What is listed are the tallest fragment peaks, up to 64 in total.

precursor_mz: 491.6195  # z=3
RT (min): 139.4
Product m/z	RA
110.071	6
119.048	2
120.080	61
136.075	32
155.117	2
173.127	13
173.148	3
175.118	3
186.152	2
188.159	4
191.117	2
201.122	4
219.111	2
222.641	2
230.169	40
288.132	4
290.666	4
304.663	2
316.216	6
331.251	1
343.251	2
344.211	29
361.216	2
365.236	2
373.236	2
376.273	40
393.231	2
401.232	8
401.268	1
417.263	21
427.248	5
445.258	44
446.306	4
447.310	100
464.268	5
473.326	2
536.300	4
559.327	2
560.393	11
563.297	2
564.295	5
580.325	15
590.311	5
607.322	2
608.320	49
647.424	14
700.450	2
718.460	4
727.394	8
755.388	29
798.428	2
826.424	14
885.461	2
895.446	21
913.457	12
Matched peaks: y1 376.273; y2 447.310; y3 560.393; y4 647.424; y5 718.460; b1 344.211; b2 445.258; b3 608.320; b4 755.388; b5 826.424; b6 913.457; y5-H2O 700.450; b2-H2O 427.248; b3-H2O 590.311; b6-H2O 895.446; a1 316.216; a2 417.263; a3 580.325; a4 727.394; a5 798.428; a6 885.461; int. SI-CO 173.127; int. FA-CO 191.117; int. SI 201.122; int. FA 219.111; immonium F 120.080; immonium Y 136.075; intact tag 230.169
Top hit: [TMT6plex]-NTYFASIAK[TMT6plex]
How sure: 0.99
Next best: none found
Molecular formula: C63[13C]8H111N13[15N]2O18 | Calculated monoisotopic mass: 1471.8441 Da | Precursor error: -5.0 ppm | Bond coverage: 8 of 8 | Neutral mass: 1471.837 Da | Order taken from the database: none

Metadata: Species listed for the study: Mus musculus and Rattus norvegicus. The sample was digested using trypsin. Analysis was carried out on Q Exactive HF.